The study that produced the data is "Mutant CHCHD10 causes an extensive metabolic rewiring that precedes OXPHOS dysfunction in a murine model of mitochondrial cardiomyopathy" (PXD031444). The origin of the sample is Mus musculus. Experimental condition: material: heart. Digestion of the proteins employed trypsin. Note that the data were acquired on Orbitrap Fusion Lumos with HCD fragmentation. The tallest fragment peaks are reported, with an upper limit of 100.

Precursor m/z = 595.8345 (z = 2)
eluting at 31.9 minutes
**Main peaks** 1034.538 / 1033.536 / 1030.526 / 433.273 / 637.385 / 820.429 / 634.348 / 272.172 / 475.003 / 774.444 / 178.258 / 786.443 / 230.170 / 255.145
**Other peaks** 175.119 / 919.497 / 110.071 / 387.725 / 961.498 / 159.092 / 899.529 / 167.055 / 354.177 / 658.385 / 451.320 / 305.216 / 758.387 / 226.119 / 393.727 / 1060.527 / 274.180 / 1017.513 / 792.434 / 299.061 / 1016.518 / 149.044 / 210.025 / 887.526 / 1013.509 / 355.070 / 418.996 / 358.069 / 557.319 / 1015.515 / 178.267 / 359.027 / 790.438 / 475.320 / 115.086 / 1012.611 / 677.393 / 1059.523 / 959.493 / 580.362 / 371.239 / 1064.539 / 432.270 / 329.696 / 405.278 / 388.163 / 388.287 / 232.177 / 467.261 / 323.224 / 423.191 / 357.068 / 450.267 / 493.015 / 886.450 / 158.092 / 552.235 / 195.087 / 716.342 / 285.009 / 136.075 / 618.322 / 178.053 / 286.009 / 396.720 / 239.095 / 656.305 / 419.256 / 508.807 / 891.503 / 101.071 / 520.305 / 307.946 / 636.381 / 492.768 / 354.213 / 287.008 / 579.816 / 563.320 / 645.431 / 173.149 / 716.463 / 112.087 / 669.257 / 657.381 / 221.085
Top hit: (tmtpro)-QSNWVPR
Assignment confidence: very high
Molecular formula: C47[13C]7H84N14[15N]2O14; Share of listed intensity explained: 26%; Bonds covered: 6 of 6; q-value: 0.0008; Species: Mus musculus; Precursor neutral mass: 1189.654 Da
Peak annotations: 101.07 imm Q, 112.09 imm R-NH3, 158.09 y1-NH3, 159.09 imm W, 175.12 y1, 255.15 y2-NH3, 272.17 y2, 305.22 intact tag, 354.21 y3-NH3, 371.24 y3, 388.16 internal SNW, 405.28 a1, 433.27 b1, 520.31 b2, 557.32 y4, 634.35 b3, 758.39 y6, 792.43 a4, 820.43 b4, 891.50 a5, 919.50 b5